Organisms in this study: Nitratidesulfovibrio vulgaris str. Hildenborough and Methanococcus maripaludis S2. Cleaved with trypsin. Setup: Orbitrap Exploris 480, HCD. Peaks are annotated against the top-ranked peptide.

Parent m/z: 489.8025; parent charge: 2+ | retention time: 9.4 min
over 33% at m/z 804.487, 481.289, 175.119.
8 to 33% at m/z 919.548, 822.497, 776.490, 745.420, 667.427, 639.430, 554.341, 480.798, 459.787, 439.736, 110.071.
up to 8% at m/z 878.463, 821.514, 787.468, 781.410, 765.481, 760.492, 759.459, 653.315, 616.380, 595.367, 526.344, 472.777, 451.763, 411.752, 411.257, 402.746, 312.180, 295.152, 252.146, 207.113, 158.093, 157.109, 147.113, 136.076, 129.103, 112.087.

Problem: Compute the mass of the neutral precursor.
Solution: M = (m/z − 1.00728) × 2 = 977.590 Da.

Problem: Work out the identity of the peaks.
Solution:
- Imm-H, 110.071
- Imm-R-NH3, 112.087
- y1-H2O, 157.109
- y1-NH3, 158.093
- y1, 175.119
- y2-NH3, 295.152
- y2, 312.180
- b8²⁺, 402.746
- y8²⁺, 411.752
- p-H2O²⁺, 480.798
- p-NH3²⁺, 481.289
- a6, 526.344
- b6, 554.341
- y5, 595.367
- a7, 639.430
- b7, 667.427
- y7, 765.481
- a8, 776.490
- b8-NH3, 787.468
- b8, 804.487
- y8, 822.497

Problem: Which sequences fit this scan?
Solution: RGGIAVIHR [very strong]

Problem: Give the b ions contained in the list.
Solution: b6, b7 and b8.

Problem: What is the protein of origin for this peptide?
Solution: Inosine-5'-monophosphate dehydrogenase (guaB, Q6M0Y5, Methanococcus maripaludis), residues 71 to 79.